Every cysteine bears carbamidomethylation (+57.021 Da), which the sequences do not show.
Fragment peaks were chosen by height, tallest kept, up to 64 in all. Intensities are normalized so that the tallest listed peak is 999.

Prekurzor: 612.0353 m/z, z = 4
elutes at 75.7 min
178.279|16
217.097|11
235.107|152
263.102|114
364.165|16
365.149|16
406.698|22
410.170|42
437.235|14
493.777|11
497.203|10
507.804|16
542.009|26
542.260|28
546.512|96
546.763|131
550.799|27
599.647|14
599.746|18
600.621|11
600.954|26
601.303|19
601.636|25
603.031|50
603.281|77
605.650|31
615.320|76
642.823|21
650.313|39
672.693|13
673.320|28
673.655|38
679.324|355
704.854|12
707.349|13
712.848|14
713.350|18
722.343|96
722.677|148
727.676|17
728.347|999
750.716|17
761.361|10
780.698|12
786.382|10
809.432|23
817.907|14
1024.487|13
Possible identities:
1. DFFSM[Oxidation]KPEW[Dioxidation]ENLNQSNVRR | 35%
Peak identities: 728.35 y17^3; 679.32 y16^3; 235.11 a2; 546.76 y17^4 iso1; 263.10 b2; 546.51 y17^4; 615.32 y10^2; 410.17 b3; 650.31 y15^3; 550.80 y9^2; 601.64 y14^3 iso1; 601.30 y14^3; 599.75 b9-18^2; 437.24 y7^2; 493.78 y8^2; 497.20 b4

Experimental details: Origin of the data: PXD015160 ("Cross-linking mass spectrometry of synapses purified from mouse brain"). The sample was sourced from Mus musculus. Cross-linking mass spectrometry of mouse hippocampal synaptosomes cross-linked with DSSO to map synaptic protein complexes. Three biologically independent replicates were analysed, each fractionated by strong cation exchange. Sample details: material: hippocampal synaptosomes; treatment: DSSO cross-linking. Peptides were produced with trypsin as the protease. Spectra were recorded on LTQ Orbitrap using CID fragmentation.